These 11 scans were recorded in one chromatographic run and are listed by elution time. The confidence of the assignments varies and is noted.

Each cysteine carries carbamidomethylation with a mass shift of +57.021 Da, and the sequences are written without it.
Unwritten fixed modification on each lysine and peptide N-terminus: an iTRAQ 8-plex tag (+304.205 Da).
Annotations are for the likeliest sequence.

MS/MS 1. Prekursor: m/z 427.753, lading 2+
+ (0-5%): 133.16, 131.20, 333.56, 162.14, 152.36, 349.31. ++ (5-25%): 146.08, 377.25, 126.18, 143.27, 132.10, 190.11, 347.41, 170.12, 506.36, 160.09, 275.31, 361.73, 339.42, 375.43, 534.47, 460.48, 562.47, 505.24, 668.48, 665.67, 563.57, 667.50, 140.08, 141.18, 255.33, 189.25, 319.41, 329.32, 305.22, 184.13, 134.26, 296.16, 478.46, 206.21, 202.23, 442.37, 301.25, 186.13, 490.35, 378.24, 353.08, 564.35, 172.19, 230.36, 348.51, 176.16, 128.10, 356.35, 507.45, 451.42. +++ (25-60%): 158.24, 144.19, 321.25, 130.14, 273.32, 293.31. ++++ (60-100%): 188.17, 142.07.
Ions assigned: -
Possible peptides: no peptide assigned

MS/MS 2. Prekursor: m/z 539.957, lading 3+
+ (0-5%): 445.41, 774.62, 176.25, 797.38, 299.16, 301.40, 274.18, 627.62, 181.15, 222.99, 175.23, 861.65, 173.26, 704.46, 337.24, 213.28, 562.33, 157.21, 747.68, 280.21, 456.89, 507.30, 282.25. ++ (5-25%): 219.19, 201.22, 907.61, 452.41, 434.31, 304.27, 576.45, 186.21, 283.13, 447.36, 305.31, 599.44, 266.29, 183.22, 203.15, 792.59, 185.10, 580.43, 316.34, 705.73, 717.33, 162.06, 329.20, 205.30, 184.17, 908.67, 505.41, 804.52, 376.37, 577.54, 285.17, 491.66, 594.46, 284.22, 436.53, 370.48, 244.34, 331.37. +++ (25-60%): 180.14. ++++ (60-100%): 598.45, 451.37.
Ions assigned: -
Possible peptides: unknown

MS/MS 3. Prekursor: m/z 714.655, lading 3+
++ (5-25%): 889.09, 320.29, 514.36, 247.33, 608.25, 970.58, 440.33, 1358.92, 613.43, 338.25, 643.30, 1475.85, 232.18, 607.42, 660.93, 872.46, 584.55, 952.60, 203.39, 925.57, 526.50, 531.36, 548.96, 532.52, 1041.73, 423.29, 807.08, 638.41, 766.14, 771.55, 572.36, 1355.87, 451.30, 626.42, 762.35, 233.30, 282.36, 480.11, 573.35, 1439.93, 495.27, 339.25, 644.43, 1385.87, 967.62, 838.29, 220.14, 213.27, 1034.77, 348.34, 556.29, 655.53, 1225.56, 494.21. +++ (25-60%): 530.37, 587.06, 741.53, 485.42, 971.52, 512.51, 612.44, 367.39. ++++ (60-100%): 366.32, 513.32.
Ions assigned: -
Possible peptides: no confident match

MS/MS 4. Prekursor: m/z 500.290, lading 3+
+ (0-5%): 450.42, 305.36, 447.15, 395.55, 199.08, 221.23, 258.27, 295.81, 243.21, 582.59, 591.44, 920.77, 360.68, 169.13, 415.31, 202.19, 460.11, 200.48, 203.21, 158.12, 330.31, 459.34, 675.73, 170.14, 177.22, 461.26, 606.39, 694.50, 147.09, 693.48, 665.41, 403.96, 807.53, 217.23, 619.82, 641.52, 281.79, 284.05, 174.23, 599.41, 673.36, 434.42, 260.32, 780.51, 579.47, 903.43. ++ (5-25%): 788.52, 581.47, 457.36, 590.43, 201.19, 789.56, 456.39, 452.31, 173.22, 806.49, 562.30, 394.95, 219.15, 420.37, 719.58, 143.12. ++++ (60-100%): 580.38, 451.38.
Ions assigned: 451.38: y1 +K, 580.38: y2 +E, 693.48: y3 +I, 780.51: y4 +S, 420.37: b1 +D, 590.43: b3 +AV, 719.58: b4 +E, 806.49: b5 +S, 788.52: b5-H2O, 562.30: a3 or y2-H2O, 452.31: y1 isotope, 581.47: y2 isotope, 591.44: b3 isotope, 789.56: b5-H2O isotope, 807.53: b5 isotope
Possible peptides:
- DAVESIEK (prob. 0.85)
Calculated mass: 1497.8500 Da

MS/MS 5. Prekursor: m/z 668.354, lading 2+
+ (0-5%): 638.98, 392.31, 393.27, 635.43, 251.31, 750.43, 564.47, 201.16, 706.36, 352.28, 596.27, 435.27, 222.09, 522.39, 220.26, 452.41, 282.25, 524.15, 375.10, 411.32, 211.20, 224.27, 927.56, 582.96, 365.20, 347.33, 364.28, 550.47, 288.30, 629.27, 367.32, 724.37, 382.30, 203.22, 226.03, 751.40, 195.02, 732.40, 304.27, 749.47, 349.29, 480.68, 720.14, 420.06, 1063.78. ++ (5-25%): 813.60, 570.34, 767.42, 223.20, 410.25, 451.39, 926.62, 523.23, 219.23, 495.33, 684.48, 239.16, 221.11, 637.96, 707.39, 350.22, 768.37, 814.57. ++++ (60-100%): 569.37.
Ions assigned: -
Possible peptides: not identified

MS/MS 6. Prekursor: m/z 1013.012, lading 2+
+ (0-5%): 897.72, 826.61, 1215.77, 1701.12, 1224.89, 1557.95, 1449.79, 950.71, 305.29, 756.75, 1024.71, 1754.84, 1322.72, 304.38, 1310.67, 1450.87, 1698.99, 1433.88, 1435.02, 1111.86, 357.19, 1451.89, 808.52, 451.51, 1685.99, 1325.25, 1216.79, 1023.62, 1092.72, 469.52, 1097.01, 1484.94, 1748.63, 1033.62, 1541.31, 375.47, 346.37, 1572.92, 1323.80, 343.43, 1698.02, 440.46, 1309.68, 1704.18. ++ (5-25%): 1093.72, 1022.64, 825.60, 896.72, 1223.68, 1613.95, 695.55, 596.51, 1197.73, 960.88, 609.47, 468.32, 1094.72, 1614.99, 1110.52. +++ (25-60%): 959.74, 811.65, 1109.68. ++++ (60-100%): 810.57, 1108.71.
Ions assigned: -
Possible peptides: not identified

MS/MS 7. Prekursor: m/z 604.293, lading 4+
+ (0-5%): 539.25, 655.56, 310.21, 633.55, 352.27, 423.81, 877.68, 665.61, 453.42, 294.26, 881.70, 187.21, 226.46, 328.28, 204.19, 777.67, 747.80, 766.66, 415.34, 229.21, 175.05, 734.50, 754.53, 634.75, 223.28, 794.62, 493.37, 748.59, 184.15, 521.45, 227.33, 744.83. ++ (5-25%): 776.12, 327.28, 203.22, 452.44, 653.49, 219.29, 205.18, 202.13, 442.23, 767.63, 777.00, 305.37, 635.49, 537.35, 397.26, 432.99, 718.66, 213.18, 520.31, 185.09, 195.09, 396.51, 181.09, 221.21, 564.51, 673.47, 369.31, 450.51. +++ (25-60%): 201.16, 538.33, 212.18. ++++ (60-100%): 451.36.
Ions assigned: -
Possible peptides: no peptide assigned

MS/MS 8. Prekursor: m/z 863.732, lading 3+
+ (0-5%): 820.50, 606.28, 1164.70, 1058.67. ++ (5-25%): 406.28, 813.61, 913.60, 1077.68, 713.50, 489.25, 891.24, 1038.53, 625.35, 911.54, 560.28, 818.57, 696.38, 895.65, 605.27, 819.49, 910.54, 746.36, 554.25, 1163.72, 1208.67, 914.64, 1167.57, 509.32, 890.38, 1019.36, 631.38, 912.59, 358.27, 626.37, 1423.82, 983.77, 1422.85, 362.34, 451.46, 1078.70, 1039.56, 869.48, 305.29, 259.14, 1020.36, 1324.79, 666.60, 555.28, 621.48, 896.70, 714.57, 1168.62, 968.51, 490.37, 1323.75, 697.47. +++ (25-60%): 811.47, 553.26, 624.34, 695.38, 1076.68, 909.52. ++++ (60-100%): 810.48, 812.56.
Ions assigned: -
Possible peptides: no reliable match

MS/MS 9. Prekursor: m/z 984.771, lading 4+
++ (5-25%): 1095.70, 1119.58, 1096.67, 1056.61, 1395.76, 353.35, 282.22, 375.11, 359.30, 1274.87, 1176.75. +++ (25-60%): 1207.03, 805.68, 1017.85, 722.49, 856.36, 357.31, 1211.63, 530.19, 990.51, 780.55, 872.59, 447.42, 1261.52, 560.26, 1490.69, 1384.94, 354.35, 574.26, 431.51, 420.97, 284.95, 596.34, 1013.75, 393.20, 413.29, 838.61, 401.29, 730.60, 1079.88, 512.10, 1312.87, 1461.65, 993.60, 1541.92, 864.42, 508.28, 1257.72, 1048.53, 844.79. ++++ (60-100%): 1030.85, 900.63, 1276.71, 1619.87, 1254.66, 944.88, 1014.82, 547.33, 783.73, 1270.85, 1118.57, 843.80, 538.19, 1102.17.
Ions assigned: -
Possible peptides: unidentified

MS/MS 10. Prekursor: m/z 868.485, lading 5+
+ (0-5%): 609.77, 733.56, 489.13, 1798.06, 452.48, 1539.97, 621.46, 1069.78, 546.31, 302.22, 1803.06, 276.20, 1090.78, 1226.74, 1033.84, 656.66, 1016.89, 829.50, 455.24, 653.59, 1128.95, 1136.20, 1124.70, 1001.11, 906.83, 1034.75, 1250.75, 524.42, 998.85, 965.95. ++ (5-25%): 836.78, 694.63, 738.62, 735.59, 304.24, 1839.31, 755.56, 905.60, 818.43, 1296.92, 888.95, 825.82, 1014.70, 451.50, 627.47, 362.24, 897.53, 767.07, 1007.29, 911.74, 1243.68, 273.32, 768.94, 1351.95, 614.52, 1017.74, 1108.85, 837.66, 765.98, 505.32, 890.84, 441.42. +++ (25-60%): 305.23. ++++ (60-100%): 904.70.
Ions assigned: -
Possible peptides: unidentified

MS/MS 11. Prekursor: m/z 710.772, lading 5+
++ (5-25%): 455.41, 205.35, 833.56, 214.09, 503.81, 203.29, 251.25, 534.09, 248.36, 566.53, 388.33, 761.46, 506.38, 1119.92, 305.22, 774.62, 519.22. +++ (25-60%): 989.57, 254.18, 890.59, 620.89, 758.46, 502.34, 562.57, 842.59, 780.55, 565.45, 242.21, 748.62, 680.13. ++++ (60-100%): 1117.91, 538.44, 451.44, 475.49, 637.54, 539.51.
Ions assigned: -
Possible peptides: none found

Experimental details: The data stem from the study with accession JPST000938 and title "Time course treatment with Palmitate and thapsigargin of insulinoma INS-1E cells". Species sampled: Rattus rattus. Conditions of this sample: material: INS-1E insulinoma cells; strain: INS-1E. Enzymatic digestion was performed using trypsin. Acquisition details: instrument LTQ Orbitrap Velos, fragmentation CID. Fragments were measured at unit resolution, so match them within 0.5 m/z.